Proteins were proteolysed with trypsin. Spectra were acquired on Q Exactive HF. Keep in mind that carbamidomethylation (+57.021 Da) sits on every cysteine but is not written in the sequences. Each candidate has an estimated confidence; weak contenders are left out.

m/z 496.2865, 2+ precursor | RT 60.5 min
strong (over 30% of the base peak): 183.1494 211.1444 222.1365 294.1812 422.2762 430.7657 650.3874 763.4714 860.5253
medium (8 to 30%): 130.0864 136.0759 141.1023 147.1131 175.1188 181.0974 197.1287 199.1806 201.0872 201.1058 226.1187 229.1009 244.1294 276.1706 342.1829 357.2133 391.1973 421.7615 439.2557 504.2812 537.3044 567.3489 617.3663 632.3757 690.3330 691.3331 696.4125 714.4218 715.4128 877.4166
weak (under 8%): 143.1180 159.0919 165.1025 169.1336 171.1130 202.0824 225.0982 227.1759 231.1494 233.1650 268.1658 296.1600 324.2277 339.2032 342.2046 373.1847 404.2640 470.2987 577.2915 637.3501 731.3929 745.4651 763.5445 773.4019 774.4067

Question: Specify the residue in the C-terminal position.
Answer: Lysine (K)

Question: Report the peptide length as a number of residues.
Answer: It contains 8 residues.

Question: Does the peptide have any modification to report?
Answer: No, none to report.

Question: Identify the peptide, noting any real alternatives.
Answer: MPILDKFK
Est. probability: 0.99

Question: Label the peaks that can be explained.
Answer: 147.1131 y1, 294.1812 y2, 422.2762 y3, 537.3044 y4, 650.3874 y5, 763.4714 y6, 860.5253 y7, 430.7657 y7++, 229.1009 b2, 342.1829 b3, 130.0864 y1-NH3, 276.1706 y2-H2O, 404.2640 y3-H2O, 632.3757 y5-H2O, 745.4651 y6-H2O, 421.7615 y7-H2O++, 201.1058 a2, 183.1494 internal-PI-CO, 199.1806 internal-IL-CO, 211.1444 internal-PI, 227.1759 internal-IL, 244.1294 internal-DK, 324.2277 internal-PIL, 342.2046 internal-ILD, 357.2133 internal-LDK, 391.1973 internal-DKF, 439.2557 internal-PILD, 470.2987 internal-ILDK, 504.2812 internal-LDKF, 567.3489 internal-PILDK, 714.4218 internal-PILDKF

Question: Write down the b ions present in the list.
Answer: b2 and b3.

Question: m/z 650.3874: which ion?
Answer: The peak at m/z 650.3874 is y5: the last 5 residues (LDKFK), charge 1+.

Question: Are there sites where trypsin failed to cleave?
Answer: No cut occurred after K6, so the count is 1.